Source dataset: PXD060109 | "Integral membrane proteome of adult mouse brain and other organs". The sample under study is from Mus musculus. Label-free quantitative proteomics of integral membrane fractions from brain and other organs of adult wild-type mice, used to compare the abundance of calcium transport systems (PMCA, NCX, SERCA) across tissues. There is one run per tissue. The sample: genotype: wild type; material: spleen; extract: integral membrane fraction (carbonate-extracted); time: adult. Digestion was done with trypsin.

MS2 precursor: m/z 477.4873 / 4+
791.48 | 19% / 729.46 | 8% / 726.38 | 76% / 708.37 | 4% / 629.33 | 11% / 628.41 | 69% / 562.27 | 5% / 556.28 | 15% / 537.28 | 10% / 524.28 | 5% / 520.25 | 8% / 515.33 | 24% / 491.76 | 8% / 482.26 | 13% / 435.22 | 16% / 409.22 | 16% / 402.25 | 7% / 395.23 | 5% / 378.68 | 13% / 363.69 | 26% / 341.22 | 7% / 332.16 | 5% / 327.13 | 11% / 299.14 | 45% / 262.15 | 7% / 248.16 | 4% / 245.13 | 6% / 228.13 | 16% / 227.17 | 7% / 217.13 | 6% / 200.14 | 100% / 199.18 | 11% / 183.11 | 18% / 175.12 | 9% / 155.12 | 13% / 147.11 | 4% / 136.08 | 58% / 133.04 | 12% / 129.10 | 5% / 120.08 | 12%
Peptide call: SDRLHM[Oxidation]LLEVC[Carbamidomethyl]QFSR
Confidence: secure, 99%
Mods: oxidation on M6 and carbamidomethylation on C11
Molecular formula: C80H131N25O25S2
Monoisotopic mass: 1905.9189 Da
Share of listed intensity explained: 19%
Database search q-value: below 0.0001
Protein: Spectrin beta chain, erythrocytic (Sptb, P15508)
Protein positions: 1993-2007
Precursor neutral mass: 1905.920 Da
Peak assignments:
- Imm-F, 120.08
- Imm-C(cam), 133.04
- y1, 175.12
- y2-NH3, 245.13
- y2, 262.15
- b6²⁺, 378.68
- y3, 409.22
- b7²⁺, 435.22
- b8²⁺, 491.76
- y4-NH3, 520.25
- y4, 537.28
- b9²⁺, 556.28
Likely interfering peptide: NLPFSFTK, 2+, precursor 477.26. Ions: y1 147.11, b2 228.13, y2 248.16, y3 395.23, y4 482.26, y5 629.33, y6 726.38